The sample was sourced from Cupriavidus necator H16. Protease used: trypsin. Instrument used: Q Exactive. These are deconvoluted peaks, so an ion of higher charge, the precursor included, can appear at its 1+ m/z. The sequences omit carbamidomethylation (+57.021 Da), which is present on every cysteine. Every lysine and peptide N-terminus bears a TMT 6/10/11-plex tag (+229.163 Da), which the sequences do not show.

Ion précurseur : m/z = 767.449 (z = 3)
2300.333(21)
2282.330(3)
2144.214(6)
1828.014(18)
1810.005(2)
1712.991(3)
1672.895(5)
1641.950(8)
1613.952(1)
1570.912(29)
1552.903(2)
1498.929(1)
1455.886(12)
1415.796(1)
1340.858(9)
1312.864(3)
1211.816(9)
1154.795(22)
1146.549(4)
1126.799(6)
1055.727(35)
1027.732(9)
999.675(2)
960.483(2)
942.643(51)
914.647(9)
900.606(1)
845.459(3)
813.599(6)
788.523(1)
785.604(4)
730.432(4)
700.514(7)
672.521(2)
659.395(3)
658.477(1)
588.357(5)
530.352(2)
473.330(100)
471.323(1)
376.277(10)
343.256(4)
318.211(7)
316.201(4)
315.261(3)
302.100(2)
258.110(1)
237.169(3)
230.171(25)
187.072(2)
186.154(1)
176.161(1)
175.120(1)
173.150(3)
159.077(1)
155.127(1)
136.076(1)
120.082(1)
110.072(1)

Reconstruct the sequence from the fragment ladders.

Precursor (3+) at m/z 767.449: neutral mass 2299.325 Da.

y-ion ladder, read starting at the C-terminus, from H2O plus a proton (19.018):
y1 376.277: +357.259 = K(+229.16)
y2 473.330: +97.053 = P
y3 588.357: +115.027 = D
y4 659.395: +71.038 = A
y5 730.432: +71.037 = A
y6 845.459: +115.027 = D
y7 960.483: +115.024 = D
y ion 1146.549: +186.066 = a mass that would fit W, or A + D, or E + G
Difference between MH+ and the last y ion: 1153.78 = residues not identified by this step

b ladder (N-terminus first), start = proton (1.007):
b1 343.256: +342.249 = L/I with the terminal +229.16
b2 700.514: +357.258 = K(+229.16)
b3 813.599: +113.085 = L/I
b4 942.643: +129.044 = E
b5 1055.727: +113.084 = L/I
b6 1154.795: +99.068 = V
b7 1211.816: +57.021 = G
b8 1340.858: +129.042 = E
b9 1455.886: +115.028 = D
b10 1570.912: +115.026 = D
b11 1641.950: +71.038 = A
b12 1712.991: +71.041 = A
b13 1828.014: +115.023 = D
Difference between MH+ less water and the last b ion: 454.31 = a mass that would fit K(+229.16) + P

The peptide assignment is IKLELVGEDDAADPK, for which the calculated mass is 2299.324 Da. The ladders do not distinguish L from I.

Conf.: 99%
Peak labels: {"GE-CO internal": 159.08, "GE internal": 187.07, "cleaved tag": 230.17, "y2++": 237.17, "DAA internal": 258.11, "GED internal": 302.10, "a1+": 315.26, "b1+": 343.26, "y1+": 376.28, "y2+": 473.33, "y3+": 588.36, "y4+": 659.40, "a2+": 672.52, "b2+": 700.51, "y5+": 730.43, "a3+": 785.60, "b3+": 813.60, "y6+": 845.46, "a4+": 914.65, "b4+": 942.64, "y7+": 960.48, "a5+": 1027.73, "b5+": 1055.73, "a6+": 1126.80, "y9+": 1146.55, "b6+": 1154.80, "b7+": 1211.82, "a8+": 1312.86, "b8+": 1340.86, "b9+": 1455.89, "b10-H2O+": 1552.90, "b10+": 1570.91, "a11+": 1613.95, "b11+": 1641.95, "b12+": 1712.99, "b13-H2O+": 1810.01, "b13+": 1828.01, "precursor+": 2300.33}